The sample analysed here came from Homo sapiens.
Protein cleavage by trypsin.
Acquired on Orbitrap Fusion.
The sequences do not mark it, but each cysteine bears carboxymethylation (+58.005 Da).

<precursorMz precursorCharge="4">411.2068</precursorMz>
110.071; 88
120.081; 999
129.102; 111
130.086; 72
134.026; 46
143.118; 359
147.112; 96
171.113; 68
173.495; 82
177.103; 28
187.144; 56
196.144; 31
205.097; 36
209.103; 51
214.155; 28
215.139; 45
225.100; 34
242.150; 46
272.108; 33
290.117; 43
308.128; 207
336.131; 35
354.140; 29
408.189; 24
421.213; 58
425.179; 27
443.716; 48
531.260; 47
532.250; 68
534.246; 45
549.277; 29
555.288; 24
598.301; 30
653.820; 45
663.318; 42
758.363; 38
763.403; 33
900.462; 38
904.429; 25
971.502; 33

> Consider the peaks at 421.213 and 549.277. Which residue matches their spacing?
The separation is 128.064, consistent with glutamine (Q) at residue mass 128.059.

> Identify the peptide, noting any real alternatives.
FGLESHAHTIQICK (99%)

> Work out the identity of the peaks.
110.071  immonium H
120.081  immonium F
129.102  y1-H2O
130.086  y1-NH3
143.118  int. GL-CO
147.112  y1
171.113  int. GL
177.103  a2
187.144  int. TI-CO
205.097  b2
209.103  int. HA
214.155  int. IQ-CO
215.139  int. TI
225.100  int. SH
242.150  int. IQ
290.117  y2-H2O
308.128  y2
336.131  int. ESH-H2O
354.140  int. ESH
421.213  y3
425.179  int. ESHA
531.260  y4-H2O
532.250  y4-NH3
549.277  y4
598.301  y10++
653.820  y11-H2O++
763.403  y6
900.462  y7
971.502  y8

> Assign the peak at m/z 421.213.
m/z 421.213, ion y3, the last 3 residues (ICK), charge 1+.

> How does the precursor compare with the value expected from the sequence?
0.0 ppm, based on a calculated m/z of 411.2068.

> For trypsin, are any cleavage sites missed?
Missed sites: 0.

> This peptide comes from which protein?
ATP-binding cassette sub-family F member 1 (ABCF1, Q8NE71), residues 729 to 742.